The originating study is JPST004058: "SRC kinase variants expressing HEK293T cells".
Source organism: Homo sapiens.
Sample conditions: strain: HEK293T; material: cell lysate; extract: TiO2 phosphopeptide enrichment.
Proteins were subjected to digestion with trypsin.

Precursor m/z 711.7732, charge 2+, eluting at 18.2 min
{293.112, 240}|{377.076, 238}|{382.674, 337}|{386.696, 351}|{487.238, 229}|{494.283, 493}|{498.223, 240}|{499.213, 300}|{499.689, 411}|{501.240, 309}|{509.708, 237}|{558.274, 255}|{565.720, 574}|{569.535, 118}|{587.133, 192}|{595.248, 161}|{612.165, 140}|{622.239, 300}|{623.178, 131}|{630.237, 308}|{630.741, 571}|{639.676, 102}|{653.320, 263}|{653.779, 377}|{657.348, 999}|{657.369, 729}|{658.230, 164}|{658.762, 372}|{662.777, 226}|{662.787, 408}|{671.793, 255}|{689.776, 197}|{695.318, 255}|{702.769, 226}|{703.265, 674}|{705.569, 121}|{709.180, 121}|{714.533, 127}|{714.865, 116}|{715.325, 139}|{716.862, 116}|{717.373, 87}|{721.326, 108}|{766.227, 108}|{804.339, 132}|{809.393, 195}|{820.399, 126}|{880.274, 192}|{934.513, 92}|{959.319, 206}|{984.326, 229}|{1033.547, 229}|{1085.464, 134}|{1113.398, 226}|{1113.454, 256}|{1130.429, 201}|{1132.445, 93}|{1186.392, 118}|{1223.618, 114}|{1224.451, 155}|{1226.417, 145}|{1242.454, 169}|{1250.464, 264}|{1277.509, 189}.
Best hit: YEDY(+79.97)DYRYR - 0.95
Elemental formula: C61H80N15O23P; Monoisotopic mass: 1421.5289 Da; Precursor error: +2.1 ppm; Explained intensity: 33%; Cleavages seen: 5 of 8; From protein: Transformer-2 protein homolog alpha (TRA2A, Q13595); Protein positions: 249-257; Organism: Homo sapiens; Neutral mass: 1421.532 Da; Order not shown by the fragments: D3-Y4, R7-R9
Fragment assignments:
  494.283 y3
  657.348 y4
  386.696 y5 2+
  1130.429 y7
  565.720 y7 2+
  630.237 y8 2+
  293.112 b2
  499.689 y6-NH3 2+
  1113.398 y7-NH3
  1242.454 y8-NH3
  662.787 precursor-H3PO4 2+
  702.769 precursor-H2O 2+
  703.265 precursor-NH3 2+